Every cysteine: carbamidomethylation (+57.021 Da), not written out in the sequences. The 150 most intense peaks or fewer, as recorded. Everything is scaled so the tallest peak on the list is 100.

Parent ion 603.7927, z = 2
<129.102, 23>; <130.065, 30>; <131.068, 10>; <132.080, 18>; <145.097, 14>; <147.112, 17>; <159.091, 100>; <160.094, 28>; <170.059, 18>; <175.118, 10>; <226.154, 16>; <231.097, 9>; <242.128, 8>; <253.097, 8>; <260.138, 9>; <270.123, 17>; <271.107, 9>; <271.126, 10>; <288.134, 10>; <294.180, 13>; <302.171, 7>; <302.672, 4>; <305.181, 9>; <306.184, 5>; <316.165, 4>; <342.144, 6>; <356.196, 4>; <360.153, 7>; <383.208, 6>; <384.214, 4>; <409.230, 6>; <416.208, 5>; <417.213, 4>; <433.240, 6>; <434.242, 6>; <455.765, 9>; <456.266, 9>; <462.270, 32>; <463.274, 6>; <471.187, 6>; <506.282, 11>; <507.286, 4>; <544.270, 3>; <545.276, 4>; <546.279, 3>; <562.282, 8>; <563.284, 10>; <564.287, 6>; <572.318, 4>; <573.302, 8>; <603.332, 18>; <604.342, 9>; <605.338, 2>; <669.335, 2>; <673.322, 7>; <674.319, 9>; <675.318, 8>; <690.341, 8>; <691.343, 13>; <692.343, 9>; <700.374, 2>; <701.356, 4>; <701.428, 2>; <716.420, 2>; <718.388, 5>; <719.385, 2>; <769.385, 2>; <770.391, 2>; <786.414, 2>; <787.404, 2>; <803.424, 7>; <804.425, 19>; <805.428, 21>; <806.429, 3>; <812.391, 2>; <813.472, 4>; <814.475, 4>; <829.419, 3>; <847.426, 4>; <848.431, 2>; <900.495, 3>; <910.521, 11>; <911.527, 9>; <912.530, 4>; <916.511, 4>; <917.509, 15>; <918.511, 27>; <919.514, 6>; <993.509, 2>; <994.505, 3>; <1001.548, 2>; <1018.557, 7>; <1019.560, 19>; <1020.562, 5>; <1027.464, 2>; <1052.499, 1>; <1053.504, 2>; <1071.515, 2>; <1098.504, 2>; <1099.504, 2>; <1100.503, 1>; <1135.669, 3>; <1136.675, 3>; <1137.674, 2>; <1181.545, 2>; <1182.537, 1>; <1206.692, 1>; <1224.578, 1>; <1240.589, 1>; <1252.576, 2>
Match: [-17.0265]-QFTEQQPAFK, probability 0.90
Mods: cyclisation to pyroglutamate on the N-terminus; Theoretical neutral mass: 1205.5717 Da; Share of listed intensity explained: 15%; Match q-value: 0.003; Observed mass: 1205.571 Da; Order taken from the database: Q1-T3, P7-A8
Labelled peaks: 129.102 y1-H2O, 147.112 y1, 294.180 y2, 342.144 b3-H2O, 360.153 b3, 462.270 y4, 463.274 y4 isotope, 471.187 b4-H2O, 573.302 y5-NH3, 701.356 y6-NH3, 718.388 y6, 719.385 y6 isotope, 829.419 y7-H2O, 847.426 y7, 848.431 y7 isotope
Probable second peptide in the scan: TAWAETSRPPETEPGPPAPKPPLPPPHR, 5+, precursor 602.92. Ions: 175.118 y1, 409.230 y3, 506.282 y4, 603.332 y5, 716.420 y6, 813.472 y7, 910.521 y8, 1135.669 y10

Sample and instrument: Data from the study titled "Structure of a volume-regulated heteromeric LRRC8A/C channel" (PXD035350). Species in the dataset: Homo sapiens and Mus musculus. Proteins were proteolysed with trypsin. Instrument: Orbitrap Exploris 480.